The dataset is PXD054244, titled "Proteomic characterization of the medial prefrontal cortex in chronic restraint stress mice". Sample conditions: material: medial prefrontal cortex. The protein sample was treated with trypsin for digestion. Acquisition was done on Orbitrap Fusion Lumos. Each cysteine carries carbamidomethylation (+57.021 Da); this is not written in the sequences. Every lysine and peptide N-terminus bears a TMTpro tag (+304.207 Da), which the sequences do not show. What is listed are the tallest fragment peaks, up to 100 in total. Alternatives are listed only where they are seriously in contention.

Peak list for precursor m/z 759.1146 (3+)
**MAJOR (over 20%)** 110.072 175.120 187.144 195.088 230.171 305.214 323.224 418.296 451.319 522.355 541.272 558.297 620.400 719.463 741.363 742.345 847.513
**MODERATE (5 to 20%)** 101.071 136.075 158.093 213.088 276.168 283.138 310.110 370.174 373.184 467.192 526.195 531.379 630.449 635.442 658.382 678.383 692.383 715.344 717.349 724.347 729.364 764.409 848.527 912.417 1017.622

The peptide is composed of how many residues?
The peptide has 16 residues.

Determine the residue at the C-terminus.
Lysine, symbol K.

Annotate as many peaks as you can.
imm Q 101.07
imm H 110.07
tag ion 305.21
b1 418.30
y1 451.32
y2 522.36
b3 620.40
y3 635.44
b10(2+) 692.38
b4 719.46
b12(2+) 764.41
b5 847.51
b7 1017.62

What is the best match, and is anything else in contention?
1) LTTVQIGHDNSGLLAK, 99%

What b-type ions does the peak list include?
b1, b3, b4, b5, b7, b10 and b12.